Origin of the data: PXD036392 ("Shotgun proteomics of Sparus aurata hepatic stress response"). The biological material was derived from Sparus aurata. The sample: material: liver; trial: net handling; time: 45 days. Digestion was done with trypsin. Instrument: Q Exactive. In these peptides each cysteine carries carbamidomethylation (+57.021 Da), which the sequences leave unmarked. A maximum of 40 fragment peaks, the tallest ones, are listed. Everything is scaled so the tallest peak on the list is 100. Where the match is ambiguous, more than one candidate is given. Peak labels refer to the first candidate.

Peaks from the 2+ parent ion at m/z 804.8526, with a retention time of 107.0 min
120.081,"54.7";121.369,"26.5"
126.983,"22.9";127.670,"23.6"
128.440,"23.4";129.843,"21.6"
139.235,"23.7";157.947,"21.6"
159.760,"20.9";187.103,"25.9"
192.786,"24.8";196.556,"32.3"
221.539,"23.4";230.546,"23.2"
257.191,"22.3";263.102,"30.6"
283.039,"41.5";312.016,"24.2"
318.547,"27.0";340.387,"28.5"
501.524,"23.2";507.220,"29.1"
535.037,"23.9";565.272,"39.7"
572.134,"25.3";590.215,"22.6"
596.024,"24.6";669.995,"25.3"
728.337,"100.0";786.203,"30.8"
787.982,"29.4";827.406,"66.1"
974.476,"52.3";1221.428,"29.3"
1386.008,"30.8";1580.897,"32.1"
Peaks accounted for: 120.081 imm. F, 263.102 b2, 565.272 y4, 728.337 y5, 827.406 y6, 974.476 y7
Proposed sequence: FDEENFVYFQDR
Estimated probability: 0.90
Lower-ranked matches: none found
Mods: none
Chemical formula: C74H97N17O24
Error: +0.9 ppm
Bonds covered: 5 of 11
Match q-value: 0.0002
Observed mass: 1607.691 Da
Order not fixed by the main ion series: F1-D2, E3-N5, F9-R12